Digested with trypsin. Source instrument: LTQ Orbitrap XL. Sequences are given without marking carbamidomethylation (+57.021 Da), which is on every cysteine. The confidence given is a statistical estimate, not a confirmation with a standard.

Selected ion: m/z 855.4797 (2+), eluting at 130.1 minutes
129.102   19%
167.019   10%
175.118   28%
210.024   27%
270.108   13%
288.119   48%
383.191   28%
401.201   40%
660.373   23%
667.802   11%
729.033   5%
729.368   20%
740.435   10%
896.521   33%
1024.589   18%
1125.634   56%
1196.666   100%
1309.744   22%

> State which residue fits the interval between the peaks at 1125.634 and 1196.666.
The gap equals 71.032 and corresponds to alanine (A), which has a residue mass of 71.037.

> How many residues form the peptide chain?
16 amino acid residues.

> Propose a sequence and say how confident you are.
#1 ADTLIATQGVHTTLLR: 0.99

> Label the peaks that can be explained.
y11 (1196.666), y10 (1125.634), b3 (288.119), b4 (401.201), y8 (896.521), y1 (175.118), b4-H2O (383.191), y12 (1309.744), y9 (1024.589), b3-H2O (270.108), y6 (740.435)

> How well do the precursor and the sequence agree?
Theoretical m/z = 855.4809, thus error = -1.4 ppm.

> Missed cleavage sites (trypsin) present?
Missed sites: 0.